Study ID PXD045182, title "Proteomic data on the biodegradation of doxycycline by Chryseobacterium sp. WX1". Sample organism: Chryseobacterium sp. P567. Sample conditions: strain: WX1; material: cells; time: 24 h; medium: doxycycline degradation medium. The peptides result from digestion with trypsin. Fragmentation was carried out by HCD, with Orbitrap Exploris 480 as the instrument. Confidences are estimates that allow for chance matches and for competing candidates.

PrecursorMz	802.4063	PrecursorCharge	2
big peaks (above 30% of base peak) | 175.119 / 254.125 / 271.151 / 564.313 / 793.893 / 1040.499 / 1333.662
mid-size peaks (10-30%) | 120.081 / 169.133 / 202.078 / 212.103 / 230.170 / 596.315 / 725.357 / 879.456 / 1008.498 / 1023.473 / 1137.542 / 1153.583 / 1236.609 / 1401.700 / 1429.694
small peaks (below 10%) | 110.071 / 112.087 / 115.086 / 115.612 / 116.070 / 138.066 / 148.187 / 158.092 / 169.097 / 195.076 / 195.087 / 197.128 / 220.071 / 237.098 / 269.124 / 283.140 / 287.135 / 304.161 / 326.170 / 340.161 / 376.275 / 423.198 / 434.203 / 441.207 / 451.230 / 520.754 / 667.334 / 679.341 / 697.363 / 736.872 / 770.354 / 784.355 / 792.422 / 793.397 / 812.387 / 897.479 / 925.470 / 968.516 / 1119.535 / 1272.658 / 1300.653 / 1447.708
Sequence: NRPVEESLDLFER - 0.99
Theoretical neutral mass: 1602.8002 Da
Precursor mass error: -1.3 ppm
Share of listed intensity explained: 84%
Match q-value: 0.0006
Observed mass: 1602.798 Da
Order taken from the database: N1-R2
Assigned peaks:
* 112.087 = imm R-NH3
* 120.081 = imm F
* 158.092 = y1-NH3
* 169.133 = internal-PV-CO
* 175.119 = y1
* 197.128 = internal-PV
* 254.125 = b2-NH3
* 271.151 = b2
* 287.135 = y2-NH3
* 304.161 = y2
* 326.170 = internal-PVE
* 434.203 = y3-NH3
* 451.230 = y3
* 520.754 = b9^2
* 564.313 = y4
* 596.315 = b5
* 667.334 = y11^2
* 679.341 = y5
* 697.363 = a6
* 725.357 = b6
* 736.872 = y12-NH3^2
* 792.422 = y6
* 793.397 = p-H2O^2
* 793.893 = p-NH3^2
* 812.387 = b7
* 879.456 = y7
* 897.479 = a8
* 925.470 = b8
* 1008.498 = y8
* 1023.473 = b9-NH3
* 1040.499 = b9
* 1119.535 = y9-H2O
* 1137.542 = y9
* 1153.583 = b10
* 1236.609 = y10
* 1272.658 = a11
* 1300.653 = b11
* 1333.662 = y11
* 1401.700 = a12
* 1429.694 = b12